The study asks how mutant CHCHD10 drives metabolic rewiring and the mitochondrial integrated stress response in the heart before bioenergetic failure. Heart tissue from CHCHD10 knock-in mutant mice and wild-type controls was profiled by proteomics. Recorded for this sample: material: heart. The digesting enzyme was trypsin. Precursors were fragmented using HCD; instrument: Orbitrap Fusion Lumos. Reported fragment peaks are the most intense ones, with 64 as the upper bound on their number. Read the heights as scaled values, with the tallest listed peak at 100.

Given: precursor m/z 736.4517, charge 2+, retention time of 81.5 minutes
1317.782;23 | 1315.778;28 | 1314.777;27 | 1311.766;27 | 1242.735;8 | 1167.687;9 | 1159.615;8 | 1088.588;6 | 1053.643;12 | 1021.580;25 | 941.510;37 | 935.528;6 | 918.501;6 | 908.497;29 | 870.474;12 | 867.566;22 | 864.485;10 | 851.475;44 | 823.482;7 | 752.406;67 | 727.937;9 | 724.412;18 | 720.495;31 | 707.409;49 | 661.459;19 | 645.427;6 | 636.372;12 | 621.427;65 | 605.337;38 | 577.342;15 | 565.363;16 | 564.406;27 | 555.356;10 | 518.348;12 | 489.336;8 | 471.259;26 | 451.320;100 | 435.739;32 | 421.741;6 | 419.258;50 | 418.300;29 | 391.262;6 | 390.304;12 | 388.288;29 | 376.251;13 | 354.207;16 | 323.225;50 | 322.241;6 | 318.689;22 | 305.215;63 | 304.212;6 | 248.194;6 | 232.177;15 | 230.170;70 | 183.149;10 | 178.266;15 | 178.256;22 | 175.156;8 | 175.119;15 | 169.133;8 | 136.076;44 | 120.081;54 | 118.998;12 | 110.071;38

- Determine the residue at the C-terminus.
  K (lysine).

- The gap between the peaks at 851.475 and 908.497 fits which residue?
  The gap is 57.022, which matches glycine (G), residue mass 57.021.

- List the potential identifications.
  [+304.2071]-NWFVGLK[+304.2071]
How sure: near certain
Close rivals: none

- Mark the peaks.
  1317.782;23 [n/a] | 1315.778;28 [n/a] | 1314.777;27 [n/a] | 1311.766;27 [n/a] | 1242.735;8 [n/a] | 1167.687;9 [n/a] | 1159.615;8 [n/a] | 1088.588;6 [n/a] | 1053.643;12 [y6] | 1021.580;25 [b6] | 941.510;37 [n/a] | 935.528;6 [n/a] | 918.501;6 [n/a] | 908.497;29 [b5] | 870.474;12 [n/a] | 867.566;22 [y5] | 864.485;10 [n/a] | 851.475;44 [b4] | 823.482;7 [a4] | 752.406;67 [b3] | 727.937;9 [prec-NH3^2] | 724.412;18 [a3] | 720.495;31 [y4] | 707.409;49 [n/a] | 661.459;19 [n/a] | 645.427;6 [n/a] | 636.372;12 [n/a] | 621.427;65 [y3] | 605.337;38 [b2] | 577.342;15 [a2] | 565.363;16 [n/a] | 564.406;27 [y2] | 555.356;10 [n/a] | 518.348;12 [n/a] | 489.336;8 [n/a] | 471.259;26 [n/a] | 451.320;100 [y1] | 435.739;32 [n/a] | 421.741;6 [n/a] | 419.258;50 [b1] | 418.300;29 [n/a] | 391.262;6 [a1] | 390.304;12 [n/a] | 388.288;29 [n/a] | 376.251;13 [n/a] | 354.207;16 [n/a] | 323.225;50 [n/a] | 322.241;6 [n/a] | 318.689;22 [n/a] | 305.215;63 [intact tag] | 304.212;6 [n/a] | 248.194;6 [n/a] | 232.177;15 [n/a] | 230.170;70 [n/a] | 183.149;10 [n/a] | 178.266;15 [n/a] | 178.256;22 [n/a] | 175.156;8 [n/a] | 175.119;15 [n/a] | 169.133;8 [n/a] | 136.076;44 [n/a] | 120.081;54 [Imm-F] | 118.998;12 [n/a] | 110.071;38 [n/a]

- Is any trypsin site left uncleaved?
  No missed cleavages.